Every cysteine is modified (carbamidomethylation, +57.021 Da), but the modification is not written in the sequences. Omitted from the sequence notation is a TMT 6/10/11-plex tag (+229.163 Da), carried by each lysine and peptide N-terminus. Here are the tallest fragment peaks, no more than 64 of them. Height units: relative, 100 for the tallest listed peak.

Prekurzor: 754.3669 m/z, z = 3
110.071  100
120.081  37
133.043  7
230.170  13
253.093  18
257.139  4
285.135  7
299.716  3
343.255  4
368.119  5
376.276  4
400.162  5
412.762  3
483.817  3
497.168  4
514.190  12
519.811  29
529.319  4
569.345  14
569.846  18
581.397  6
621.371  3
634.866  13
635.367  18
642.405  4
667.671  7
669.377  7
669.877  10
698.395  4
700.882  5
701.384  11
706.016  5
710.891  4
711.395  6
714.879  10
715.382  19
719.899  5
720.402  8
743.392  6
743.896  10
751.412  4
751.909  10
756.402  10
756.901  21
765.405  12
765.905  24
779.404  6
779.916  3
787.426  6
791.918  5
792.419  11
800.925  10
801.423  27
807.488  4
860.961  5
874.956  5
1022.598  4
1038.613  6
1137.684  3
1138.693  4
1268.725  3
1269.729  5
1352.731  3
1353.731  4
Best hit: LVRPEVDVMCTAFHDNE
Probability: 0.99
Modifications: only the fixed ones
Formula: C94[13C]4H154N25[15N]O31S2
Calculated monoisotopic mass: 2260.0819 Da
Precursor mass error: -1.4 ppm
Matched intensity: 59%
Cleavages seen: 10 of 16
Observed mass: 2260.079 Da
Peak annotations: 514.190 y4, 343.255 b1, 299.716 b3^2+, 412.762 b5^2+, 1038.613 b7, 519.811 b7^2+, 1137.684 b8, 569.345 b8^2+, 1268.725 b9, 634.866 b9^2+, 714.879 b10^2+, 765.405 b11^2+, 800.925 b12^2+, 497.168 y4-NH3, 581.397 b3-NH3, 807.488 b5-NH3, 756.402 b11-H2O^2+, 791.918 b12-H2O^2+, 253.093 int(HD), 257.139 int(FH-CO), 285.135 int(FH), 400.162 int(FHD), 110.071 Imm-H, 120.081 Imm-F, 133.043 Imm-C(cam), 230.170 intact tag, 569.846 b8^2+ isotope, 635.367 b9^2+ isotope, 1138.693 b8 isotope

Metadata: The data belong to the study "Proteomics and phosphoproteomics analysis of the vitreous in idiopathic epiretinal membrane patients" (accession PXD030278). Organism of origin: Homo sapiens. Conditions of this sample: material: vitreous humor. Proteins were cut into peptides with trypsin. Setup: Orbitrap Exploris 480, HCD.